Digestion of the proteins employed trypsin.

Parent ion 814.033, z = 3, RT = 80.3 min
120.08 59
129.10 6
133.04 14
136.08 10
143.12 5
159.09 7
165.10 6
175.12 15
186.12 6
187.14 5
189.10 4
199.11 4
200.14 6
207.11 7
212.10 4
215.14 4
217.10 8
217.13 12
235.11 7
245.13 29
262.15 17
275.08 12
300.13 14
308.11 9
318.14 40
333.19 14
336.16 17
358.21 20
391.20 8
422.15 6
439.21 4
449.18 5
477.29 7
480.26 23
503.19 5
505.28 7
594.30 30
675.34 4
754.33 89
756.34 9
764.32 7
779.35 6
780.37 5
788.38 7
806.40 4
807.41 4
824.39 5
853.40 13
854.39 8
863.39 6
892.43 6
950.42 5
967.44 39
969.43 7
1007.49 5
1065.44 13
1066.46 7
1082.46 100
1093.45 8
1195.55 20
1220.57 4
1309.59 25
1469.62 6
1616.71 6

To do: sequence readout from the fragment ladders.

Precursor m/z 814.033 at 3+ works out to 2439.077 Da neutral mass.

Here is the y series, read from the C-terminus and starting from water plus a proton (19.018):
y1 175.12: +156.10 = R
y2 262.15: +87.03 = S
y3 333.19: +71.04 = A
y4 480.26: +147.07 = F
y5 594.30: +114.04 = N
y6 754.33: +160.03 = C(+57.02)
y7 853.40: +99.07 = V
y8 967.44: +114.04 = N
y9 1082.46: +115.02 = a mass that would fit D
y10 1195.55: +113.09 = L/I
y11 1309.59: +114.04 = N
y12 1469.62: +160.03 = C(+57.02)
y13 1616.71: +147.09 = F
From the final y ion to the whole peptide (MH+): 823.37 = a gap of unknown composition

b fragments, read from the N-terminus, starting with one proton (1.007):
b2 235.11: +234.10 = a gap that could be A + Y, or F + S, or H + P
b3 336.16: +101.05 = T
b? 824.39: +488.23 = a gap of unknown composition

Putting the steps together: <234.10>T<488.23>FC[Carbamidomethyl]NL<115.02>NVC[Carbamidomethyl]NFASR. This is not a full sequence. Leu and Ile weigh the same, so both are written L.

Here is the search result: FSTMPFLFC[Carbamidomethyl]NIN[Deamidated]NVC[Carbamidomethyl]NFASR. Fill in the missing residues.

FS accounts for the 234.10 gap (calc. 234.100).
MPFL accounts for the 488.23 gap (calc. 488.246).
N[Deamidated] accounts for the 115.02 gap (calc. 115.027).
The whole peptide comes to 2439.081 Da, against 2439.077 measured.

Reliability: 99%
Peak labels:
120.08,imm. F
133.04,imm. C(cam)
175.12,y1
207.11,a2
217.10,b2-H2O
235.11,b2
245.13,y2-NH3
262.15,y2
275.08,int C[Carbamidomethyl]N
308.11,int FC[Carbamidomethyl]
318.14,b3-H2O
333.19,y3
336.16,b3
358.21,int PFL
422.15,int FC[Carbamidomethyl]N
449.18,b4-H2O
480.26,y4
503.19,int C[Carbamidomethyl]NIN[Deamidated]
505.28,int PFLF
594.30,y5
754.33,y6
779.35,int PFLFC[Carbamidomethyl]N
806.40,b7-H2O
824.39,b7
853.40,y7
950.42,y8-NH3
967.44,y8
1065.44,y9-NH3
1082.46,y9
1195.55,y10
1309.59,y11
1469.62,y12
1616.71,y13